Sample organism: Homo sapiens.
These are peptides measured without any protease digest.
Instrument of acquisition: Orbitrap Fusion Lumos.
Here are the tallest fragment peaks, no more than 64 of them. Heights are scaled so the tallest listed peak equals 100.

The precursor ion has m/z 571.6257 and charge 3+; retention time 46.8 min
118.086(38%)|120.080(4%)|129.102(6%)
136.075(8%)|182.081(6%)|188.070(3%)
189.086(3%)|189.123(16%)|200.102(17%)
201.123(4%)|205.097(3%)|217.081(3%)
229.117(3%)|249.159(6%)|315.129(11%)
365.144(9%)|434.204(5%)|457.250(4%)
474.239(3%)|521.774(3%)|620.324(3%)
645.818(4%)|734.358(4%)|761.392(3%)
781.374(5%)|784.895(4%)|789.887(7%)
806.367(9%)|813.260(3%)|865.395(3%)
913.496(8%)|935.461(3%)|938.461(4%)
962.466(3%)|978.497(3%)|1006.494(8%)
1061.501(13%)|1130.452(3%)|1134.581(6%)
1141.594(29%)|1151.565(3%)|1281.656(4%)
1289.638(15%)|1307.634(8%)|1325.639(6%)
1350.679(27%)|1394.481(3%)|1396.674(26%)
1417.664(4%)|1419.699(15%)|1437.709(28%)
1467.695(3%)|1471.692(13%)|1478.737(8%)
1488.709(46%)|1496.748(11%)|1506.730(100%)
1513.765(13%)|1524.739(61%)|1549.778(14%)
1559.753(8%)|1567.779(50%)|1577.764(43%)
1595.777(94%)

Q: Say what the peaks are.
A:
- y1 +V, 118.09
- y2 +A, 189.12
- y13, 1513.77
- b2 +AQ, 200.10
- b3 +D, 315.13
- b7, 806.37
- b11, 1350.68
- b12 +S, 1437.71
- b13 +S, 1524.74
- b14 +A, 1595.78
- b12-H2O, 1419.70
- b13-H2O, 1506.73
- b14-H2O, 1577.76
- a13, 1496.75
- a14, 1567.78
- int TD-CO, 189.09
- int DL-CO, 201.12
- int TD, 217.08
- int DL, 229.12
- Imm-F, 120.08

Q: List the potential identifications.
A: AQDFKTDLRFQSSAV 0.99

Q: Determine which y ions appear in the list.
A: y1, y2 and y13.

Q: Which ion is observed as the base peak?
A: The ion at m/z 1506.730 is b13-H2O, corresponding to the first 13 residues (AQDFKTDLRFQSS), charge 1+ after loss of water.

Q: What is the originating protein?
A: Histone H3.1 (H3C1, P68431), residues 76 to 90 (other genes whose proteins hold it: 2).